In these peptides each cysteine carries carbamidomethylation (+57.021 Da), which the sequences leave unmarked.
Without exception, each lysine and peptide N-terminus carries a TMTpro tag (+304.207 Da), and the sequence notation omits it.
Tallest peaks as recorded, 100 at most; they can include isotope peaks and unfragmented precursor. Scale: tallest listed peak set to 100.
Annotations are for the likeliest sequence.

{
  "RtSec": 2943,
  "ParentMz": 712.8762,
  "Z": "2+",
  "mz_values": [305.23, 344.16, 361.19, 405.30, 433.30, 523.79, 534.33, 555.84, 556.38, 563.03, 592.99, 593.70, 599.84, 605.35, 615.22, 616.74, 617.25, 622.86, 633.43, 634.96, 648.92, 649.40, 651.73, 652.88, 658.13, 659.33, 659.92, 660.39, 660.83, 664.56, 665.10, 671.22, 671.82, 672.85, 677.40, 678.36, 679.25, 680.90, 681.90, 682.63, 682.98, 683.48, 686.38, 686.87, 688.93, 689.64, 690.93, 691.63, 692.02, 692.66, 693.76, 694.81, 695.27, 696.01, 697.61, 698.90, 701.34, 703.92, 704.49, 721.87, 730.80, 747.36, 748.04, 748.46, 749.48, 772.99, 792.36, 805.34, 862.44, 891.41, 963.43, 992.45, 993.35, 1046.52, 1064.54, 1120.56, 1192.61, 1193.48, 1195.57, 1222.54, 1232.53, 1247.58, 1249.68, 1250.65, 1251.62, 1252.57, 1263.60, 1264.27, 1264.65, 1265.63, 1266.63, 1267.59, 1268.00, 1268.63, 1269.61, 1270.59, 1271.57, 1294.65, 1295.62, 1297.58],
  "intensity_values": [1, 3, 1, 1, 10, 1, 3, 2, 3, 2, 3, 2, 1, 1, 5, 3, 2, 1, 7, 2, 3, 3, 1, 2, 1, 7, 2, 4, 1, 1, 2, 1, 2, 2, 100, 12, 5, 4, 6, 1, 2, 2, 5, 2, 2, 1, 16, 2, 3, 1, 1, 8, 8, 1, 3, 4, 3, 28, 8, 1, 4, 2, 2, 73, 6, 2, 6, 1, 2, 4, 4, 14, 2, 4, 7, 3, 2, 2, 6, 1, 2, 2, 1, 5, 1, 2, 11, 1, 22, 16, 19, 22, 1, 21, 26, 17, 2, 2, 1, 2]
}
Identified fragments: 677.40 [y6]; 792.36 [y7 +D]; 891.41 [y8 +V]; 992.45 [y9 +T]; 433.30 [b1 +Q]; 534.33 [b2 +T]; 633.43 [b3 +V]; 748.46 [b4 +D]; 963.43 [b7 +GGT]; 1064.54 [b8 +T]; 1250.65 [b9 +W]; 344.16 [y2-NH3]; 659.33 [y6-H2O]; 1046.52 [b8-H2O]; 703.92 [prec-H2O++]; 678.36 [y6 13C]; 749.48 [b4 13C]; 993.35 [y9 13C]; 1251.62 [b9 13C]
Call: QTVDGGTTWR, 0.99
PTMs: only the fixed ones
Theoretical neutral mass: 1423.7380 Da
Matched intensity: 46%
Cleavages seen: 7 of 9
Protein match: Amine oxidase (KY5_6313, A0A291QHY4)
Position in protein: 58-67
Protein's organism: Streptomyces formicae
Cleavage: one end was not made by the enzyme
Order not shown by the fragments: G5-T7

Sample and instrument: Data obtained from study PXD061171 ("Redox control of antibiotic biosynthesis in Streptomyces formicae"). Source species: Streptomyces formicae. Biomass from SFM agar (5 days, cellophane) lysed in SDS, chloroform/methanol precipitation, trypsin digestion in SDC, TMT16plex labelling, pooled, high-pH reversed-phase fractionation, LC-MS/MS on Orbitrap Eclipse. Experimental condition: material: whole-cell biomass; medium: SFM agar; time: 5 days growth. Proteolysis was carried out with trypsin. Peptides were fragmented with CID and the spectra were recorded on Orbitrap Eclipse. MS2 resolution: low (0.5 m/z tolerance).